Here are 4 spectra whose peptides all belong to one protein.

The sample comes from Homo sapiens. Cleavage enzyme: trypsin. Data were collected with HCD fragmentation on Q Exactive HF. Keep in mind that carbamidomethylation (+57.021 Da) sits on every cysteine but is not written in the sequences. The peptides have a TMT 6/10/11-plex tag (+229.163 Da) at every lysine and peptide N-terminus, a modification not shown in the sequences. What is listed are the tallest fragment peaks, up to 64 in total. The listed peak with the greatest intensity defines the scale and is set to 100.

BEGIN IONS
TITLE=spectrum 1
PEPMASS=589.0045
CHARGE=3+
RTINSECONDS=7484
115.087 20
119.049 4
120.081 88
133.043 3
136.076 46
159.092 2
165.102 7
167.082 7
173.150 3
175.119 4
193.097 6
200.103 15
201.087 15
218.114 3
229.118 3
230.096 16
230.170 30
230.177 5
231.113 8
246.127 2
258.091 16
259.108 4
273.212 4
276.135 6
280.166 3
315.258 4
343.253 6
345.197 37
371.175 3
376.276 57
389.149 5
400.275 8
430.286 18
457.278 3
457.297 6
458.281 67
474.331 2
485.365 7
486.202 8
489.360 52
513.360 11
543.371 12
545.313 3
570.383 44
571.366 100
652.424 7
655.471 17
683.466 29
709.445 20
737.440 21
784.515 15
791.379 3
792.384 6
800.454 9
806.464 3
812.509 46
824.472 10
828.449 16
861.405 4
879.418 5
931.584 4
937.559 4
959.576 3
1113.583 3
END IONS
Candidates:
1. DILPCLDGYLK 99%
Identified fragments:
133.043	imm. C(cam)
136.076	imm. Y
229.118	int(LD)
230.096	int(PC-CO)
230.170	cleaved tag
258.091	int(PC)
345.197	b1
371.175	int(LPC)
376.276	y1
389.149	int(CLD)
430.286	a2
458.281	b2
486.202	int(PCLD)
489.360	y2
543.371	a3
571.366	b3
652.424	y3
709.445	y4
800.454	a5
806.464	y5-H2O
824.472	y5
828.449	b5
937.559	y6
1113.583	b8
Likely interfering peptide: LGLGLEFQA [z=2] - y2 218.114, b2 400.275, b3 513.360, b4 570.383, b5 683.466, b6 812.509, b7 959.576

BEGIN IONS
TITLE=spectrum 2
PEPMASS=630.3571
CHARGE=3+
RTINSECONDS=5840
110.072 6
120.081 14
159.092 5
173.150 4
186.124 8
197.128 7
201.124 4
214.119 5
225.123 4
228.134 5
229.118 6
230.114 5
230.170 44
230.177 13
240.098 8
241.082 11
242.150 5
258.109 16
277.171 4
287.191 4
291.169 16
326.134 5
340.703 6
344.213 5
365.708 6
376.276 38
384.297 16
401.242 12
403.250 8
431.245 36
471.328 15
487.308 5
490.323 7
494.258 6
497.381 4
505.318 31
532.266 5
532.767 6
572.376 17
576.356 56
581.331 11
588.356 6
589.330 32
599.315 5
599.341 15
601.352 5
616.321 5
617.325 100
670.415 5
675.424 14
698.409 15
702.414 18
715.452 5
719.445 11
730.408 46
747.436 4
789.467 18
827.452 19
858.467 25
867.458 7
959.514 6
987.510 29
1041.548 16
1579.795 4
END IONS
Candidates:
1. GGSWIQEINVAEK 99%
Identified fragments:
159.092	imm. W
186.124	int(NV-CO)
214.119	int(NV)
228.134	int(IN)
230.114	int(QE-CO)
230.170	cleaved tag
240.098	int(QE-H2O)
242.150	int(IQ)
258.109	int(QE)
287.191	b1
344.213	b2
376.276	y1
403.250	a3
431.245	b3
487.308	y2-H2O
505.318	y2
576.356	y3
589.330	a4
599.315	b4-H2O
617.325	b4
675.424	y4
702.414	a5
730.408	b5
789.467	y5
858.467	b6
959.514	a7
987.510	b7

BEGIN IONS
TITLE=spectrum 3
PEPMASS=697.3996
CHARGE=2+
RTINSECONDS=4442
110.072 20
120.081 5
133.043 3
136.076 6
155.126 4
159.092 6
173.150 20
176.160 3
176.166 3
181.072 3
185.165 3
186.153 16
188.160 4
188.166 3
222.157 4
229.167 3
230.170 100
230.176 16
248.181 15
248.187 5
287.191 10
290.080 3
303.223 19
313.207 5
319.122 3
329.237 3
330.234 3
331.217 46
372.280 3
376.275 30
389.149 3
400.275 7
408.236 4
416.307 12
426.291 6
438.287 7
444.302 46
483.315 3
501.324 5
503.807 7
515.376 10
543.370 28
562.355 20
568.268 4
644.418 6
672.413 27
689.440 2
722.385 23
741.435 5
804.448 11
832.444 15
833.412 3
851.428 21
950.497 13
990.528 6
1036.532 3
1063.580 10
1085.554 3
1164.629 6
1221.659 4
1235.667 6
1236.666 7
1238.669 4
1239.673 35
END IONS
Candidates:
1. TLVECWK 99%
Identified fragments:
133.043	imm. C(cam)
159.092	imm. W
230.170	cleaved tag
290.080	int(EC)
303.223	a1
331.217	b1
376.275	y1
389.149	int(VEC)
416.307	a2
426.291	b2-H2O
444.302	b2
515.376	a3
543.370	b3
562.355	y2
644.418	a4
672.413	b4
722.385	y3
804.448	a5
832.444	b5
833.412	y4-H2O
851.428	y4
950.497	y5
1063.580	y6

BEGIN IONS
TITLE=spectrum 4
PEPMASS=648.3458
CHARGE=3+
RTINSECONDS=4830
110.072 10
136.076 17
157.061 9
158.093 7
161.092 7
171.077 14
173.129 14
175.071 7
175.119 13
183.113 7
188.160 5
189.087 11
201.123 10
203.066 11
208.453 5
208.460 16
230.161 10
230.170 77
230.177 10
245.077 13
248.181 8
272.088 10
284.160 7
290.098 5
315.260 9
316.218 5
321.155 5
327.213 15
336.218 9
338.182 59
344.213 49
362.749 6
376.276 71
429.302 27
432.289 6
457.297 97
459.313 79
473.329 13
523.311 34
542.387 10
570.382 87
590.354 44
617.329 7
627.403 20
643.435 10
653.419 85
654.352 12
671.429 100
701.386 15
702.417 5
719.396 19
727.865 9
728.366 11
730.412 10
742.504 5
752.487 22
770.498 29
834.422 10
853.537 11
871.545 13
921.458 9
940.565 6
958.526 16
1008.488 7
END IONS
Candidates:
1. NLLTVTSSDEMM[Oxidation]K 95%
Identified fragments:
157.061	int(SS-H2O)
161.092	int(TS-CO)
171.077	int(TS-H2O)
173.129	int(TV-CO)
175.071	int(SS)
183.113	int(TV-H2O)
189.087	int(TS)
201.123	int(TV)
203.066	int(SD)
230.170	cleaved tag
245.077	int(DE)
272.088	int(SSD-H2O)
290.098	int(SSD)
316.218	a1
344.213	b1
376.276	y1
429.302	a2
457.297	b2
459.313	y2-CH4SO
523.311	y2
542.387	a3
570.382	b3
590.354	y3-CH4SO
643.435	a4
653.419	b4-H2O
654.352	y3
671.429	b4
719.396	y4-CH4SO
742.504	a5
752.487	b5-H2O
770.498	b5
834.422	y5-CH4SO
853.537	b6-H2O
871.545	b6
921.458	y6-CH4SO
940.565	b7-H2O
1008.488	y7-CH4SO

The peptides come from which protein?
DNA-dependent protein kinase catalytic subunit (PRKDC, P78527).